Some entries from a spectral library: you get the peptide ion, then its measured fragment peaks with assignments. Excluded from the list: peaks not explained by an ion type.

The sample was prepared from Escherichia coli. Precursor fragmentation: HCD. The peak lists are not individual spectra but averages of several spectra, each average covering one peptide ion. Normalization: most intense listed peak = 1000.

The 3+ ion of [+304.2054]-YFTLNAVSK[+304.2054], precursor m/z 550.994
305.212;372 [cleaved tag]
451.319;1000 [y1]
468.278;531 [b1]
538.353;828 [y2]
615.347;286 [b2]
637.423;182 [y3]
698.385;343 [b3-H2O]
716.396;323 [b3]
943.526;193 [b5]
Match probability: 99%

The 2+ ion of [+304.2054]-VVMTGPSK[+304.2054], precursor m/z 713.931
305.210;336 [cleaved tag]
376.285;175 [a1]
404.280;1000 [b1]
451.317;203 [y1]
503.349;391 [b2]
634.390;175 [b3]
635.400;185 [y3]
692.424;213 [y4]
735.442;75 [b4]
792.460;77 [b5]
793.471;206 [y5]
924.513;163 [y6]
1023.583;234 [y7]
Match probability: 99%

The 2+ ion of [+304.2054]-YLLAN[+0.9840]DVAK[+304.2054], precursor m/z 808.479
305.211;617 [cleaved tag]
440.281;297 [a1]
451.318;556 [y1]
468.276;1000 [b1]
522.357;204 [y2]
581.362;590 [b2]
621.422;262 [y3]
694.444;708 [b3]
736.451;273 [y4]
765.485;237 [b4]
851.482;250 [y5]
880.509;194 [b5]
922.512;201 [y6]
995.532;185 [b6]
1035.595;175 [y7]
Match probability: 99%

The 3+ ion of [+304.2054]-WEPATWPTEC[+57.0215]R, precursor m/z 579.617
102.056;113 [imm(E)]
141.103;151 [int. PA-CO]
159.092;1000 [imm(W)]
169.098;116 [int. PA]
175.120;226 [y1]
305.211;144 [cleaved tag]
331.652;92 [y5 2+]
335.151;195 [y2]
491.290;226 [b1]
565.243;169 [y4]
620.335;459 [b2]
662.296;690 [y5]
788.425;80 [b4]
848.375;83 [y6]
871.460;87 [b5-H2O]
Match probability: 99%

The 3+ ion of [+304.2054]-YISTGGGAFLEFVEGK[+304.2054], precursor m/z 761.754
102.056;141 [imm(E)]
136.077;141 [imm(Y)]
233.167;193 [int. FL-CO]
243.135;281 [int. LE]
261.162;147 [int. FL]
305.211;277 [cleaved tag]
451.319;453 [y1]
468.277;501 [b1]
508.341;849 [y2]
581.362;390 [b2]
619.373;147 [y3-H2O]
637.385;698 [y3]
668.397;125 [b3]
736.453;333 [y4]
940.507;390 [b7]
1011.546;1000 [b8]
1158.615;634 [b9]
1400.749;145 [b11]
Match probability: 99%